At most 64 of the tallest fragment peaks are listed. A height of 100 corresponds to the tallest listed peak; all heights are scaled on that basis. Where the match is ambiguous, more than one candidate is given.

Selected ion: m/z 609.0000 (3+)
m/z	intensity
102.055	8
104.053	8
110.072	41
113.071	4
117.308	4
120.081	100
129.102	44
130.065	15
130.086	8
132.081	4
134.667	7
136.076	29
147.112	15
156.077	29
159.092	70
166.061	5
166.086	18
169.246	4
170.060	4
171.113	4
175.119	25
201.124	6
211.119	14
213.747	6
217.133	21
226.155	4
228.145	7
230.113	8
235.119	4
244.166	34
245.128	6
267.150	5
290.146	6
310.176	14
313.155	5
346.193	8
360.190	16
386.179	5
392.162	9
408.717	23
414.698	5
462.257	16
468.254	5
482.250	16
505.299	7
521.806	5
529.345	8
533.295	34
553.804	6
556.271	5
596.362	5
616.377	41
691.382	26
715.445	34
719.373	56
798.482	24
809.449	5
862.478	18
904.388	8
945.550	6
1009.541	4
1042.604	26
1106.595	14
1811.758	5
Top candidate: ARPHAWPFM[Oxidation]VSLQLR (prob. 0.90)
Elemental formula: C84H129N25O19S
Error: +9.0 ppm
Neutral mass: 1823.978 Da
Residues whose order the peaks leave open: A1-R2, P3-H4, L12-L14
Matched peaks:
102.055	8	unknown
104.053	8	M immonium
110.072	41	H immonium
113.071	4	unknown
117.308	4	unknown
120.081	100	F immonium
129.102	44	unknown
130.065	15	unknown
130.086	8	unknown
132.081	4	unknown
134.667	7	unknown
136.076	29	unknown
147.112	15	unknown
156.077	29	unknown
159.092	70	W immonium
166.061	5	unknown
166.086	18	unknown
169.246	4	unknown
170.060	4	unknown
171.113	4	unknown
175.119	25	y1
201.124	6	int. SL
211.119	14	b2-NH3
213.747	6	unknown
217.133	21	int. PF-CO
226.155	4	unknown
228.145	7	b2
230.113	8	unknown
235.119	4	int. PH
244.166	34	unknown
245.128	6	int. PF
267.150	5	b5 2+
290.146	6	unknown
310.176	14	unknown
313.155	5	unknown
346.193	8	unknown
360.190	16	b6 2+
386.179	5	unknown
392.162	9	int. PFM[Oxidation]
408.717	23	b7 2+
414.698	5	unknown
462.257	16	b4
468.254	5	unknown
482.250	16	b8 2+
505.299	7	a5
521.806	5	y9-CH4SO 2+
529.345	8	y4
533.295	34	b5
553.804	6	y9 2+
556.271	5	unknown
596.362	5	unknown
616.377	41	y5
691.382	26	a6
715.445	34	y6
719.373	56	b6
798.482	24	y7-CH4SO
809.449	5	unknown
862.478	18	y7
904.388	8	unknown
945.550	6	y8-CH4SO
1009.541	4	y8
1042.604	26	y9-CH4SO
1106.595	14	y9
1811.758	5	unknown

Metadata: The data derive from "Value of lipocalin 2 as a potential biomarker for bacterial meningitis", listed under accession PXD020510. Source species: Homo sapiens. Conditions of this sample: material: cerebrospinal fluid. Proteolytic enzyme: trypsin. Spectra from Q Exactive HF.